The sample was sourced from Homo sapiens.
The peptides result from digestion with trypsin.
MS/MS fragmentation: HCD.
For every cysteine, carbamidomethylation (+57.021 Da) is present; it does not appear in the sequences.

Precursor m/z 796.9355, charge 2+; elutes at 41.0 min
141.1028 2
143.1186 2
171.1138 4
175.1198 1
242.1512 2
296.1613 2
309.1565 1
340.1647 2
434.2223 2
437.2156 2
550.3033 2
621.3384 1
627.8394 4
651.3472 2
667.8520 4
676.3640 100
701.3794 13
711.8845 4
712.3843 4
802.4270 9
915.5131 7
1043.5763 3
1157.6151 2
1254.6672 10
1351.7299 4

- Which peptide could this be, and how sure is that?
  AVAPPNQLTPAVQMR
Certainty: 0.99

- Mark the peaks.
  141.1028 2 none
143.1186 2 a2
171.1138 4 b2
175.1198 1 y1
242.1512 2 b3
296.1613 2 none
309.1565 1 int(PPN)
340.1647 2 int(PNQ)
434.2223 2 y3
437.2156 2 int(PPNQ)
550.3033 2 b6
621.3384 1 none
627.8394 4 y11²⁺
651.3472 2 int(PPNQLT)
667.8520 4 y12-NH3²⁺
676.3640 100 y12²⁺
701.3794 13 y6
711.8845 4 y13²⁺
712.3843 4 y13²⁺ iso1
802.4270 9 y7
915.5131 7 y8
1043.5763 3 y9
1157.6151 2 y10
1254.6672 10 y11
1351.7299 4 y12

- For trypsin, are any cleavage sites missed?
  No.

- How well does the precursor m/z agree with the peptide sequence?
  Theory gives m/z 796.9325; the error is then +3.8 ppm.

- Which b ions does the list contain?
  b2, b3 and b6.

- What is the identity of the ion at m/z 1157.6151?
  Ion y10 is the peak at m/z 1157.6151: the last 10 residues (NQLTPAVQMR), charge 1+.